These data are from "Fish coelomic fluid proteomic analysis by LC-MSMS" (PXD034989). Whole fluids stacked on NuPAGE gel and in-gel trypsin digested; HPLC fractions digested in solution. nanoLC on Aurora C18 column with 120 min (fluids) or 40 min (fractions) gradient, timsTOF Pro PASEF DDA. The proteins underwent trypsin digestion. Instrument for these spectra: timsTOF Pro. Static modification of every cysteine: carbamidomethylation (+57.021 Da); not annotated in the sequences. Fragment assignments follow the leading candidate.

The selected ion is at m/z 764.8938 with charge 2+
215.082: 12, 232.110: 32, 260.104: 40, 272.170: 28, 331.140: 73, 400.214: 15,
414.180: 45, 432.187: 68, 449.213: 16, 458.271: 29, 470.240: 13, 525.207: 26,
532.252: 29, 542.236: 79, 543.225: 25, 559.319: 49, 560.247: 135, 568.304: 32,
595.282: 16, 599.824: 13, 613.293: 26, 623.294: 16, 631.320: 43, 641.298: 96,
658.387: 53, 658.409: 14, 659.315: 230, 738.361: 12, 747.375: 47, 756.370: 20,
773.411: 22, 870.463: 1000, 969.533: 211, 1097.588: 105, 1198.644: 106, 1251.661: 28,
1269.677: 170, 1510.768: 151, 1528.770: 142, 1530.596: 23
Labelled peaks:
272.170,y2+ +PR
458.271,y4+ +SV
559.319,y5+ +T
658.387,y6+ +V
773.411,y7+ +D
870.463,y8+ +P
969.533,y9+ +V
1097.588,y10+ +Q
1198.644,y11+ +T
599.824,y11++
1269.677,y12+ +A
260.104,b2+ +CV
331.140,b3+ +A
432.187,b4+ +T
560.247,b5+ +Q
659.315,b6+ +V
756.370,b7+ +P
1251.661,y12-H2O+
414.180,b4-H2O+
542.236,b5-H2O+
543.225,b5-NH3+
641.298,b6-H2O+
738.361,b7-H2O+
232.110,a2+
532.252,a5+
631.320,a6+
1528.770,prec+
400.214,internal-VATQ
Top candidate: CVATQVPDVTSVPR (prob. 99%)
PTMs: only the fixed ones | Mass error: +1.0 ppm | Cleavages seen: 10 of 13 | Precursor neutral mass: 1527.773 Da